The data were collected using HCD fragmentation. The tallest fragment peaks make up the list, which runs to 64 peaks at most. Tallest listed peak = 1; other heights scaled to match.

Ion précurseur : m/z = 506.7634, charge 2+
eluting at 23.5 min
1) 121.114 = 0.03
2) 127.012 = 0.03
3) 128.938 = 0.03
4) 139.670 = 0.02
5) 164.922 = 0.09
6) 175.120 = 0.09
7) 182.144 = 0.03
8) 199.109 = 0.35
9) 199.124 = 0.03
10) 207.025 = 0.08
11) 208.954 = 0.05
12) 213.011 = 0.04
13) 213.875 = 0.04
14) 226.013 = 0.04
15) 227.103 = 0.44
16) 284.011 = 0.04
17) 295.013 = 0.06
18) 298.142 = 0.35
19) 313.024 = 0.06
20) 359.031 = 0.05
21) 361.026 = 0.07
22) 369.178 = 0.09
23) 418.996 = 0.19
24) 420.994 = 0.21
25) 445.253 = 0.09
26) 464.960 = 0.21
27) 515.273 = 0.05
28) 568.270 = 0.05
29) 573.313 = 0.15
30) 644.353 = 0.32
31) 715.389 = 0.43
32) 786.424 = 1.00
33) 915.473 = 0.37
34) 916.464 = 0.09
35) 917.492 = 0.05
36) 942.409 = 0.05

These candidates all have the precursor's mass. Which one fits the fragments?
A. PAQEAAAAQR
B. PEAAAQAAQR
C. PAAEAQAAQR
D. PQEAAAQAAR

Final answer: B, PEAAAQAAQR. Series b and y, matched ions: 4 for A, 11 for B, 7 for C and 4 for D.

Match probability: 0.99
Ion assignments:
| m/z | ion |
|---|---|
| 175.120 | y1 |
| 199.109 | a2 |
| 227.103 | b2 |
| 298.142 | b3 |
| 369.178 | b4 |
| 445.253 | y4 |
| 568.270 | b6 |
| 573.313 | y5 |
| 644.353 | y6 |
| 715.389 | y7 |
| 786.424 | y8 |
| 915.473 | y9 |